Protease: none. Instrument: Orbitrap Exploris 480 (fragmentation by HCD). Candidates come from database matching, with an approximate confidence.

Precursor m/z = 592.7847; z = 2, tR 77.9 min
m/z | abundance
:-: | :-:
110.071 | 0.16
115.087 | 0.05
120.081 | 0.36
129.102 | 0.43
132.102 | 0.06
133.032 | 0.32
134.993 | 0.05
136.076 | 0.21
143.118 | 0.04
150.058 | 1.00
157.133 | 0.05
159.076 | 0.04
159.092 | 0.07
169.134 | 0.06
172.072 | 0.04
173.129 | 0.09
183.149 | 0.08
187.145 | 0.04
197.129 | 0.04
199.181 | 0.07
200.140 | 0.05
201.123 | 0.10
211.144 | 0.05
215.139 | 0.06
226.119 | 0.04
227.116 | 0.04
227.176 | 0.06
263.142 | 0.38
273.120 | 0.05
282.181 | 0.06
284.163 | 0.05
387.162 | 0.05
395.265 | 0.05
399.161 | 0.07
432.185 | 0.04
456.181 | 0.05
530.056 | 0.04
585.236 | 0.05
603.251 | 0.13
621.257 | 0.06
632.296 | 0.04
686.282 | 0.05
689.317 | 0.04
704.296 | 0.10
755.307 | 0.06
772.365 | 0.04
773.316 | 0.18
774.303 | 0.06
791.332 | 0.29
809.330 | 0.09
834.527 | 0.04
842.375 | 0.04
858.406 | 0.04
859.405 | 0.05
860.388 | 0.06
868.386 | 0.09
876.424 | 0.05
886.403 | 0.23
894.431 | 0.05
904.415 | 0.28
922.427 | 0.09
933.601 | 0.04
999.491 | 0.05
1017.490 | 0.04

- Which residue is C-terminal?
  Residue: methionine (M).

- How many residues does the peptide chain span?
  Residue count: 13.

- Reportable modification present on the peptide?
  No.

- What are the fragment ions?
  150.058: y1
263.142: y2
172.072: b3
273.120: b4
621.257: b8
922.427: b11
894.431: y9-H2O
399.161: b6-H2O
456.181: b7-H2O
603.251: b8-H2O
704.296: b9-H2O
791.332: b10-H2O
904.415: b11-H2O
159.076: int. GT
173.129: int. SL-CO
199.181: int. LL-CO
201.123: int. SL
227.176: int. LL
120.081: imm F

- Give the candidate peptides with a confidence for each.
  GGGTGSGFTSLLM
P(correct): 99%

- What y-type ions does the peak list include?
  y1 and y2.

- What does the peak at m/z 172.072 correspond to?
  That's b3 at m/z 172.072, in other words the first 3 residues (GGG), charge 1+.

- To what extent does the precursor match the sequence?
  The error is +0.4 ppm, given a calculated m/z of 592.7844.

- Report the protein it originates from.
  Tubulin alpha chain-like 3 (TUBAL3, A6NHL2, Homo sapiens), residues 149 to 161 (not unique: other genes encoding it, 5).